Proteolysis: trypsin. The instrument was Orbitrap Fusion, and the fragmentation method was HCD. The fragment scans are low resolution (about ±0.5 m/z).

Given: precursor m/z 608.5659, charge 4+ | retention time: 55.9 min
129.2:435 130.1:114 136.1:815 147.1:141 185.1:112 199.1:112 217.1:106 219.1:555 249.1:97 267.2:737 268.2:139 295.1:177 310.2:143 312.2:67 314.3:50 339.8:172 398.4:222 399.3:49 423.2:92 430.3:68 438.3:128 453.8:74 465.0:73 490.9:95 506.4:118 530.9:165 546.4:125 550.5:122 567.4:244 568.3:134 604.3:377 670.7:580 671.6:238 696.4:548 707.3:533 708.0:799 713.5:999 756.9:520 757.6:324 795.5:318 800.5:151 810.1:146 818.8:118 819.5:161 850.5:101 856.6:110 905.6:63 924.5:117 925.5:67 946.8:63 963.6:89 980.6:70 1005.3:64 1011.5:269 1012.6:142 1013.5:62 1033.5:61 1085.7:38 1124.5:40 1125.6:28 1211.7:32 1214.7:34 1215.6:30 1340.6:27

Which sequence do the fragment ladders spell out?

With m/z 608.5659 and charge 4+, the precursor has a neutral mass of 2430.234 Da.

Stepping through the y ions from the C-terminus, beginning from water plus a proton (19.018):
y1 147.1: +128.1 = K/Q
y2 310.2: +163.1 = Y
y3 438.3: +128.1 = K/Q
y4 567.4: +129.1 = E
y5 696.4: +129.0 = E
y6 795.5: +99.1 = V
y7 924.5: +129.0 = E
y8 1011.5: +87.0 = S
y9 1124.5: +113.0 = L/I
y10 1211.7: +87.2 = S
y11 1340.6: +128.9 = E
Final y -> MH+: 1090.6 = a gap (residues unknown)

The b ions, taken from the N-terminus, build up from a proton (1.007):
b2 295.1: +294.1 = perhaps F + F, or F + M(+15.99), or M + Y, or M(+15.99) + M(+15.99) (order unknown)
b3 423.2: +128.1 = K/Q
b 850.5: +427.3 = a gap (residues unknown)
b 963.6: +113.1 = L/I

Across the two ladders, b 963.6 to the complement of y 1340.6: 128.0 = K/Q

So far the sequence reads [294.1 Da](K/Q)[427.3 Da]L(K/Q)ESLSEVEE(K/Q)Y(K/Q), with masses in place of the unread parts. Mass does not tell L from I, so L stands for either.

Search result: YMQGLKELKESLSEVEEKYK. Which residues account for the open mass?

- YM: calculated 294.104, observed 294.1
- GLKE: calculated 427.243, observed 427.3
Total: 2430.235 Da calculated, 2430.234 Da from the precursor.

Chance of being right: 99%
Peaks accounted for: 147.1 (y1 +K), 310.2 (y2 +Y), 438.3 (y3 +K), 567.4 (y4 +E), 696.4 (y5 +E), 795.5 (y6 +V), 398.4 (y6++), 924.5 (y7 +E), 1011.5 (y8 +S), 506.4 (y8++), 1124.5 (y9 +L), 1211.7 (y10 +S), 1340.6 (y11 +E), 1005.3 (y17++), 713.5 (y18+++ +Q), 756.9 (y19+++ +M), 295.1 (b2 +YM), 423.2 (b3 +Q), 850.5 (b7), 963.6 (b8 +L), 818.8 (b14++), 129.2 (y1-H2O), 810.1 (b14-H2O++), 267.2 (a2), 546.4 (b9++ or b14+++), 670.7 (y17+++ or y11++), 604.3 (parent-H2O++++), 136.1 (Y immonium), 925.5 (y7 M+1), 1012.6 (y8 M+1), 1125.6 (y9 M+1)